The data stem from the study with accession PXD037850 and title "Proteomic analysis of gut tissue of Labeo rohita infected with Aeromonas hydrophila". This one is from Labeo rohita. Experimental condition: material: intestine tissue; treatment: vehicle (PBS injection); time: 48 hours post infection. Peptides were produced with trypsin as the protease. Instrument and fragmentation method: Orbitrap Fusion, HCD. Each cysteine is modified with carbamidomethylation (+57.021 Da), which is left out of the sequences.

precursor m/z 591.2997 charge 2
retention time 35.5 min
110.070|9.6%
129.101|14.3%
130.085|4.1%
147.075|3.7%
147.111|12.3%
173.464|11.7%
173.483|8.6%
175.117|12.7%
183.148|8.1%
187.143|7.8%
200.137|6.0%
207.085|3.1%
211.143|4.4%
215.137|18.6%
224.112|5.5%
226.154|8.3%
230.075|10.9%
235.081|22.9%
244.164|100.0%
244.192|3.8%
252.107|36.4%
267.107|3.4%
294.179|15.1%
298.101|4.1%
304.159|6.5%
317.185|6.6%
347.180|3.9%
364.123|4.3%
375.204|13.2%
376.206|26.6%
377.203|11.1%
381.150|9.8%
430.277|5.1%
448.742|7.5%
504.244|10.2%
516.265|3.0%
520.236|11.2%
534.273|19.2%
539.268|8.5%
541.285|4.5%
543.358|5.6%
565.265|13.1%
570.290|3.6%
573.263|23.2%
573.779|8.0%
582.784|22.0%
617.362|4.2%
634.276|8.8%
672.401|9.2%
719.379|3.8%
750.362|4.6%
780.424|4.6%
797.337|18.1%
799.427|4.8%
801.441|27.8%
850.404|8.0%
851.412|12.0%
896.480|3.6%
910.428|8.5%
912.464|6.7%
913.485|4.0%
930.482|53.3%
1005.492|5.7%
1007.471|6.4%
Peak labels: 175.117 y1, 430.277 y4, 543.358 y5, 672.401 y6, 801.441 y7, 930.482 y8, 534.273 y9 2+, 252.107 b2, 381.150 b3, 1007.471 b9, 504.244 b9 2+, 912.464 y8-H2O, 235.081 b2-NH3, 364.123 b3-NH3, 224.112 a2, 582.784 precursor-NH3 2+, 110.070 Imm-H
Likeliest peptide: NHEEELLAAR
Conf.: 0.99
Modified residues: none
Formula: C49H80N16O18
Monoisotopic mass: 1180.5836 Da
Precursor mass error: +1.0 ppm
Share of listed intensity explained: 35%
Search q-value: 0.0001
Protein match: Type I cytoskeletal 13-like protein (ROHU_035634, A0A498NRP5)
Taxon: Labeo rohita
Precursor neutral mass: 1180.585 Da
Residues the ladder does not order: L7-A9